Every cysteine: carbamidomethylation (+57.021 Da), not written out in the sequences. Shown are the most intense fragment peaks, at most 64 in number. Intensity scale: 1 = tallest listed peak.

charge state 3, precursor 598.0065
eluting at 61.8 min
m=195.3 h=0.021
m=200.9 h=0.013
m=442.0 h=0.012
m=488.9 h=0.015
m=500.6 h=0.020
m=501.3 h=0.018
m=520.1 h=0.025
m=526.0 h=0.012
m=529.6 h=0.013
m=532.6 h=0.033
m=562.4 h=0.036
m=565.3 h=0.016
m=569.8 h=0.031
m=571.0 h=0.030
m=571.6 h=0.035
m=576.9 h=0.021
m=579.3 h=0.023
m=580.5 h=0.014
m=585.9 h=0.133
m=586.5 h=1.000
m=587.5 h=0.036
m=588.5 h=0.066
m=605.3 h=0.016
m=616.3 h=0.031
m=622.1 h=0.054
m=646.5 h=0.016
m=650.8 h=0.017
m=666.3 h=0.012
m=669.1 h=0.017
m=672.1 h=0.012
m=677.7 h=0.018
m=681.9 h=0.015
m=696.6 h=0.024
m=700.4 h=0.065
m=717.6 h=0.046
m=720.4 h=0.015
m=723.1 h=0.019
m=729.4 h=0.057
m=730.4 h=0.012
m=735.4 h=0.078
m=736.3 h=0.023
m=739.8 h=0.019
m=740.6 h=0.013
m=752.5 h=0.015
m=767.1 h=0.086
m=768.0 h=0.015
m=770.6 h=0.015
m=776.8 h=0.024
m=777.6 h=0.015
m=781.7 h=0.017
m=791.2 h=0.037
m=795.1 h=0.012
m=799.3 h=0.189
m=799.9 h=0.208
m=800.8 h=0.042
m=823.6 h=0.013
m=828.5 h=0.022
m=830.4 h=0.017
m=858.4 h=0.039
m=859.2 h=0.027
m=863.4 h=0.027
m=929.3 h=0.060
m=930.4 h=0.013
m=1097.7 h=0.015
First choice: GHGLQELKAELDAAVLK, secure
Explained intensity: 29%; Backbone bonds with an ion: 9 of 16; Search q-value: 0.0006; From protein: Putative GTP-binding protein 6 (GTPBP6, O43824); Species: Homo sapiens
Explained peaks:
m/z 576.9: y_11-H2O++
m/z 585.9: y_11++
m/z 616.3: y_6
m/z 622.1: b_6
m/z 717.6: b_14++
m/z 729.4: y_7
m/z 730.4: y_7 isotope
m/z 735.4: b_7
m/z 736.3: b_7 isotope
m/z 767.1: b_15++
m/z 799.9: y_15++
m/z 858.4: y_8
m/z 859.2: y_8 isotope
m/z 863.4: b_8
m/z 929.3: y_9
m/z 930.4: y_9 isotope

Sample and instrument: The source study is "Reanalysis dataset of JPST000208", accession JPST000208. The sample was sourced from Homo sapiens. Sample conditions: material: cultured cells; health: colorectal cancer; mixed cell lines: SW480 (non-metastatic) and SW620 (metastatic). Proteins were subjected to digestion with trypsin. Instrument = LTQ Orbitrap Velos. The fragment scans are low resolution (about ±0.5 m/z).